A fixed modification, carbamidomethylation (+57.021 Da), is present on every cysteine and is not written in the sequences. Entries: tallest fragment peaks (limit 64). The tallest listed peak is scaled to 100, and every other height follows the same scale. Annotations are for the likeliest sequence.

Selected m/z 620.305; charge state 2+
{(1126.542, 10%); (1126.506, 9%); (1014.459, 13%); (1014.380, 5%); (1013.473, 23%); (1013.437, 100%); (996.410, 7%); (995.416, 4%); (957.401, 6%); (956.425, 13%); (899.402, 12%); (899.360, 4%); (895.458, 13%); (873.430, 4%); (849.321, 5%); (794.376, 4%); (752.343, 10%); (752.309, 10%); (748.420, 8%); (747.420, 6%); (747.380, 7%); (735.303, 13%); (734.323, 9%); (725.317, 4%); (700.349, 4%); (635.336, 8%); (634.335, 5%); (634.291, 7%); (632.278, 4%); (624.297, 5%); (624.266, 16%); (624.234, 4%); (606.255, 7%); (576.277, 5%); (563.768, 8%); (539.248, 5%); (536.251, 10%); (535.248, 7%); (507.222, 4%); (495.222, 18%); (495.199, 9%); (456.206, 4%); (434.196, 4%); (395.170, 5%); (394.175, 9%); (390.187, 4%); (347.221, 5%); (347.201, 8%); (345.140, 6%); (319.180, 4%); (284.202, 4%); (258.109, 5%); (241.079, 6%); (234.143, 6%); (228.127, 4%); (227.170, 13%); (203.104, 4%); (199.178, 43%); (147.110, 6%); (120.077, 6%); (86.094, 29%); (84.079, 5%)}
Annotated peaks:
| m/z | ion |
|---|---|
| 86.094 | imm L/I |
| 147.110 | y1 |
| 199.178 | a2 |
| 234.143 | y2 |
| 258.109 | internal QE |
| 284.202 | b3 |
| 394.175 | y3 |
| 495.222 | y4 |
| 507.222 | y9(2+) |
| 563.768 | y10(2+) |
| 606.255 | y5-H2O |
| 624.266 | y5 |
| 734.323 | y6-H2O |
| 735.303 | y6-NH3 |
| 752.309 | y6 |
| 899.402 | y7 |
| 956.425 | y8 |
| 995.416 | y9-H2O |
| 996.410 | y9-NH3 |
| 1013.437 | y9 |
| 1126.506 | y10 |
Best match: LLGGFQETCSK
How sure: 99%
Formula: C53H86N14O18S
Monoisotopic mass: 1238.5965 Da
Bond coverage: 10 of 10
Protein's organism: Homo sapiens
Neutral mass: 1238.595 Da
Order taken from the database: none

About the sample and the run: Sampled organism(s): Homo sapiens. Proteolysis was carried out with trypsin. MS/MS acquired on TripleTOF 5600.